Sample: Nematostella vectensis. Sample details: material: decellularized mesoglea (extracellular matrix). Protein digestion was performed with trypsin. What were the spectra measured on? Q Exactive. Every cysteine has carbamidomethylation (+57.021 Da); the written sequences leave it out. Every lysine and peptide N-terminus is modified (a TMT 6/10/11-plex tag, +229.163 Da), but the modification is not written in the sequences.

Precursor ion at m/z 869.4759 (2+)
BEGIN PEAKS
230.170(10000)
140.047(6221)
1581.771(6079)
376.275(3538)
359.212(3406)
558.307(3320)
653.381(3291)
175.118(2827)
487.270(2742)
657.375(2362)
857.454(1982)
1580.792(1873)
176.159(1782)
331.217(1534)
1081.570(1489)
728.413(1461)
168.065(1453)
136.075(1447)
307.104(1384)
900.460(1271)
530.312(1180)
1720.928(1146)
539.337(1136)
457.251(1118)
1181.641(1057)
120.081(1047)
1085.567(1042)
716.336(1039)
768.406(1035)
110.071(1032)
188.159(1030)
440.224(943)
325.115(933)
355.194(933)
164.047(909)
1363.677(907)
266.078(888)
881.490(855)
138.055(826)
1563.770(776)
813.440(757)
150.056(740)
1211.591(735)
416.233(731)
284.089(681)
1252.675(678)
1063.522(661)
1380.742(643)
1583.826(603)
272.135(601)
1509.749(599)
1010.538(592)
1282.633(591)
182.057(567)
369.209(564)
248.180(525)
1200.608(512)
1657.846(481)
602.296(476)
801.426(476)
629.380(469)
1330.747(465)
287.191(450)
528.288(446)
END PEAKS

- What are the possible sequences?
  EQAVAEIDNYK 99%

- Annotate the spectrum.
  m/z 136.075: Imm-Y
m/z 230.170: tag ion
m/z 331.217: a1
m/z 359.212: b1
m/z 376.275: y1
m/z 487.270: b2
m/z 530.312: a3
m/z 539.337: y2
m/z 558.307: b3
m/z 629.380: a4
m/z 653.381: y3
m/z 657.375: b4
m/z 728.413: b5
m/z 768.406: y4
m/z 857.454: b6
m/z 881.490: y5
m/z 1010.538: y6
m/z 1081.570: y7
m/z 1085.567: b8

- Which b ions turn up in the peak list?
  b1, b2, b3, b4, b5, b6 and b8.

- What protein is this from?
  V-type proton ATPase subunit G (NEMVEDRAFT_v1g191954, A7SP62), residues 38 to 48.

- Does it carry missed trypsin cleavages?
  Missed sites: 0.

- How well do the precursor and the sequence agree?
  m/z calculated: 869.4748. Resulting error: +1.3 ppm.